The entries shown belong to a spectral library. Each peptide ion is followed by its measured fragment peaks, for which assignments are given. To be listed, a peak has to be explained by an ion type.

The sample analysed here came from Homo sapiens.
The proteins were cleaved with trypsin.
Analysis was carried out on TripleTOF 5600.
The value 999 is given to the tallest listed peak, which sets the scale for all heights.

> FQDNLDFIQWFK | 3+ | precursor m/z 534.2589
276.129,439 "b2"
294.175,610 "y2"
389.214,240 "internal FIQ"
458.184,170 "internal DNLD"
480.253,440 "y3"
505.199,615 "b4"
591.288,549 "y4-NH3"
608.331,774 "y4"
618.282,384 "b5"
715.312,167 "b6-H2O"
721.400,999 "y5"
733.307,604 "b6"
863.347,329 "b7-NH3"
868.451,390 "y6"
880.397,330 "b7"
983.487,549 "y7"
993.476,111 "b8"
1121.496,111 "b9"
Estimated probability: 99%